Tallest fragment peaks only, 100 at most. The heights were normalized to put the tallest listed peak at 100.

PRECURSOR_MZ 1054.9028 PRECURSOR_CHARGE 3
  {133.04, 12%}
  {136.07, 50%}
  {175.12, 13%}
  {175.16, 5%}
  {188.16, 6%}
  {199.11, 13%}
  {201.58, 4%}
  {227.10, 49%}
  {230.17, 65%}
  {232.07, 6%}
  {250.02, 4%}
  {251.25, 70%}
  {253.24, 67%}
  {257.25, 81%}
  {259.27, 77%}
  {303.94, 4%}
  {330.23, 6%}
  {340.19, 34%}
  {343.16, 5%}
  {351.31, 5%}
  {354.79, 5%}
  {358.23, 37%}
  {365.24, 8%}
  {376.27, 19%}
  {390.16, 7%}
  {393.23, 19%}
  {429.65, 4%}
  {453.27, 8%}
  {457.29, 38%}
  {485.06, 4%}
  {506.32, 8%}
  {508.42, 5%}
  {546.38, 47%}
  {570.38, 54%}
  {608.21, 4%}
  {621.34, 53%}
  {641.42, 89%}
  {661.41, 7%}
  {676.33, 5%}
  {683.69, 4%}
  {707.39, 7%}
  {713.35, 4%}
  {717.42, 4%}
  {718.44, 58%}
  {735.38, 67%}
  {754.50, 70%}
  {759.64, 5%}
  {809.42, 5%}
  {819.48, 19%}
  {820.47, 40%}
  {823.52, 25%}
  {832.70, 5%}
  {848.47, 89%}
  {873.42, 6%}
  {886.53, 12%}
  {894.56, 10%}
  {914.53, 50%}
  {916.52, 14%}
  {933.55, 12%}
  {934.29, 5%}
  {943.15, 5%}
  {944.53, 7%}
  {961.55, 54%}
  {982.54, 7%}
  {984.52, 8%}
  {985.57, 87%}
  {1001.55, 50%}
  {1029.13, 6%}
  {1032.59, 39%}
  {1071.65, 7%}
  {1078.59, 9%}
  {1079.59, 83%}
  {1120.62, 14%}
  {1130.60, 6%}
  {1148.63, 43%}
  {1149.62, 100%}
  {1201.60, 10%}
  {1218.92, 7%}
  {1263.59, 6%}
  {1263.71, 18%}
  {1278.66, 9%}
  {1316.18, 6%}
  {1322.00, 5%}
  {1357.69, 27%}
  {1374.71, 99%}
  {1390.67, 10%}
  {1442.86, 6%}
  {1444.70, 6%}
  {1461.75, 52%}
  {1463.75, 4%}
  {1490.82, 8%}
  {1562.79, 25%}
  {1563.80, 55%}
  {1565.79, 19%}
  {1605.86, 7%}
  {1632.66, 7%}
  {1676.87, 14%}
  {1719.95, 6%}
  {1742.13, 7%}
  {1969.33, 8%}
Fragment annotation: y1 +R (175.12), y4 +AK[+229.1629]D (718.44), y7 +PAD (1001.55), y11 (1461.75), y12 +T (1562.79), b1 +[+229.1629]-Q (358.23), b2 +V (457.29), b3 +I (570.38), b4 +A (641.42), b5 +L (754.50), b6 +C[+57.0215] (914.53), b7 +A (985.57), b8 +Y (1148.63), b10 +PE (1374.71), y7-NH3 (984.52), b10-NH3 (1357.69), a1 (330.23), a6 (886.53), int PEL (340.19), int YPE (390.16), int PELL (453.27), Imm-C(cam) (133.04), Imm-Y (136.07), intact tag (230.17)
Rank 1: [+229.1629]-QVIALC[+57.0215]AYPELLTSPEFPADAK[+229.1629]DR [98%]
Mods: a TMT 6/10/11-plex tag on the N-terminus, carbamidomethylation on C6 and a TMT 6/10/11-plex tag on K22 | Elemental formula: C137[13C]8H230N32[15N]2O42S | Calculated mass: 3161.6837 Da | Explained intensity: 40% | Cleavages seen: 14 of 23 | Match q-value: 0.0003 | From protein: alanine transaminase (MGAL_10B047857, A0A8B6EIW3) | Taxon: Mytilus galloprovincialis | Residues whose order the peaks leave open: P9-E10, S14-F17, P18-D20, A21-D23

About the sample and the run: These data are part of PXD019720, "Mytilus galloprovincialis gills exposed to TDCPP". Sample organism: Mytilus galloprovincialis. Sample conditions: run type: fraction series; material: gills; mixed conditions: control, solvent control (acetone) and TDCPP 10 µg/L at 7 and 28 days; extract: high pH reversed-phase peptide fraction; fraction: fraction 5. For digestion, trypsin was used. Which instrument? LTQ Orbitrap Elite.